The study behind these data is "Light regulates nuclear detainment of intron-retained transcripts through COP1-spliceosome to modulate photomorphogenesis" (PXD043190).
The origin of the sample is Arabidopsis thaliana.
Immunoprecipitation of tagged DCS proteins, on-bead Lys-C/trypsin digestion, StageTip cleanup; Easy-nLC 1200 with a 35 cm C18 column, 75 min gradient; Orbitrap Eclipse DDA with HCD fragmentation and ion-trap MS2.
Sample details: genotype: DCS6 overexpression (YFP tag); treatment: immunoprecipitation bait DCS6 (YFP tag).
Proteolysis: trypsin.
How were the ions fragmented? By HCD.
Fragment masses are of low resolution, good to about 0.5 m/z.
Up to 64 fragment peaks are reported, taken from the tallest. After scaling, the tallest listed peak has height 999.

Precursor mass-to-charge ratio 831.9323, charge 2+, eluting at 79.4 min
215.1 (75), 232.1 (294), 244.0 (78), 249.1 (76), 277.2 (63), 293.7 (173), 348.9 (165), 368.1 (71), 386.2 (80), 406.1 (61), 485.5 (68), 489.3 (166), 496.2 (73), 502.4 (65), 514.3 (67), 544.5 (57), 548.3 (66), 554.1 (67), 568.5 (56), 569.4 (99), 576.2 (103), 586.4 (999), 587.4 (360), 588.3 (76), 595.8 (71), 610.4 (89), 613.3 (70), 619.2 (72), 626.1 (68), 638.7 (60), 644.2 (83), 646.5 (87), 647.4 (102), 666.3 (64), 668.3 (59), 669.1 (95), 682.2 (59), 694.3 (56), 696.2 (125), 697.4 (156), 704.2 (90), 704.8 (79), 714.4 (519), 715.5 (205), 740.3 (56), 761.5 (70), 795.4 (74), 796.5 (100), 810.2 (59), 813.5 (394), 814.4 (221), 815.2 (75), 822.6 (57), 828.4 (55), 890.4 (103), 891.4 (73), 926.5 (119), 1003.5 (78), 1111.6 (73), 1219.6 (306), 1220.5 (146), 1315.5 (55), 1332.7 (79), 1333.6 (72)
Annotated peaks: {"y2": 232.1, "b2": 277.2, "b3": 406.1, "b5": 576.2, "b6": 647.4, "b8": 890.4, "b9": 1003.5, "b11": 1219.6, "b12": 1332.7, "y2-NH3": 215.1, "b12-NH3": 1315.5, "a2": 249.1, "a5": 548.3, "b8+i": 891.4, "b11+i": 1220.5, "b12+i": 1333.6}
Peptide candidates: {"LYEGLADQLTDIVVN": "highly likely"}
PTMs: none
Molecular formula: C74H119N17O26
Error: -0.7 ppm
Cleavages seen: 9 of 14
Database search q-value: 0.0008